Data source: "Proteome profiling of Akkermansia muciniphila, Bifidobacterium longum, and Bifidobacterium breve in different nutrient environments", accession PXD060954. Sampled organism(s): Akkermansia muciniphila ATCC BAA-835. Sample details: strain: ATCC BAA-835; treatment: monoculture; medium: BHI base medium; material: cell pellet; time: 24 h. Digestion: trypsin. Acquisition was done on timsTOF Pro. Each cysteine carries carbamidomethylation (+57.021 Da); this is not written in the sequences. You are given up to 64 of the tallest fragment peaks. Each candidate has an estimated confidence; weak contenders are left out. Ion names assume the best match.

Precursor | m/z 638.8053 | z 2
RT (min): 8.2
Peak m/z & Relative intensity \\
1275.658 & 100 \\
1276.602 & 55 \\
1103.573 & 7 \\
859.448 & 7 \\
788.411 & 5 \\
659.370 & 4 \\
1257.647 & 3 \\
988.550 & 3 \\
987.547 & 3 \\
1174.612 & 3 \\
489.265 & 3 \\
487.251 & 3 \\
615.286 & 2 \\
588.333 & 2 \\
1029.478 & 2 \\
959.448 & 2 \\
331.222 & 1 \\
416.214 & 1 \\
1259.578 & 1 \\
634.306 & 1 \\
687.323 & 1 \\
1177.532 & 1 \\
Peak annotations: 331.222 is y2; 634.306 is y5; 1177.532 is y10; 1276.602 is parent
Putative peptide: VNVSQDMGDRR
ID confidence: 90%
Not ruled out: none found
Modified residues: none
Chemical formula: C49H85N19O19S
Monoisotopic mass: 1275.5990 Da
Cleavages seen: 3 of 10
Protein: Outer membrane autotransporter barrel domain protein (Amuc_1537, B2ULH1)
Organism: Akkermansia muciniphila
Probable second peptide in the scan: TADKAEAVGDAVK (2+), giving 416.214 is b4; 487.251 is b5; 489.265 is y5; 588.333 is y6; 659.370 is y7; 788.411 is y8; 859.448 is y9; 987.547 is y10; 1029.478 is b11